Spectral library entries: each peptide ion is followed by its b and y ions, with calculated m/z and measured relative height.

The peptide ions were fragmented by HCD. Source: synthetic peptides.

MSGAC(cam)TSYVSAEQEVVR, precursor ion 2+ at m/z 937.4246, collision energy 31
175.119 / 150 [y1], 219.080 / 80 [b2],
274.187 / 70 [y2], 276.101 / 190 [b3],
347.138 / 160 [b4], 373.256 / 90 [y3],
502.298 / 50 [y4], 507.169 / 30 [b5],
608.217 / 20 [b6], 630.357 / 160 [y5],
759.400 / 150 [y6], 830.437 / 270 [y7],
917.469 / 999 [y8], 1016.537 / 649 [y9],
1179.600 / 470 [y10], 1266.632 / 559 [y11],
1367.680 / 440 [y12], 1527.711 / 190 [y13],
1598.748 / 20 [y14], 1655.769 / 30 [y15]

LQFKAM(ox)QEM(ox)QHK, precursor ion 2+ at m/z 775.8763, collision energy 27
242.150 / 777 [b2], 284.172 / 333 [y2],
389.218 / 333 [b3], 517.313 / 111 [b4],
559.266 / 222 [y4], 581.771 / 444 [y9^2],
588.350 / 222 [b5], 655.305 / 999 [y10^2],
702.824 / 444 [b11^2], 719.334 / 222 [y11^2],
735.386 / 555 [b6], 963.402 / 222 [y7],
1034.439 / 555 [y8], 1162.534 / 222 [y9],
1267.581 / 111 [b10], 1309.603 / 222 [y10]

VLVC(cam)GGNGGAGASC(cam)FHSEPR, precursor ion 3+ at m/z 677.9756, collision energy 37
175.119 / 220 [y1], 213.160 / 999 [b2],
272.172 / 959 [y2], 312.228 / 70 [b3],
313.156 / 70 [y5^2], 401.214 / 80 [y3],
488.246 / 320 [y4], 510.222 / 110 [y8^2],
529.280 / 90 [b5], 574.251 / 190 [y10^2],
625.305 / 290 [y5], 638.280 / 70 [y12^2],
666.791 / 70 [y13^2], 772.374 / 190 [y6],
780.834 / 110 [y16^2], 860.849 / 70 [y17^2],
932.404 / 200 [y7], 1019.436 / 350 [y8],
1090.474 / 120 [y9], 1147.495 / 470 [y10],
1218.532 / 130 [y11], 1275.553 / 100 [y12],
1332.575 / 170 [y13]

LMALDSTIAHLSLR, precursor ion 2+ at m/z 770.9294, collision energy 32
175.119 / 310 [y1], 245.132 / 599 [b2],
288.203 / 50 [y2], 316.169 / 659 [b3],
375.235 / 160 [y3], 488.319 / 150 [y4],
499.293 / 150 [y9^2], 544.280 / 50 [b5],
556.807 / 150 [y10^2], 613.349 / 230 [y11^2],
625.378 / 320 [y5], 648.867 / 460 [y12^2],
696.415 / 589 [y6], 809.499 / 370 [y7],
910.547 / 350 [y8], 997.579 / 579 [y9],
1053.540 / 60 [b10], 1112.606 / 999 [y10],
1225.690 / 360 [y11], 1296.727 / 549 [y12]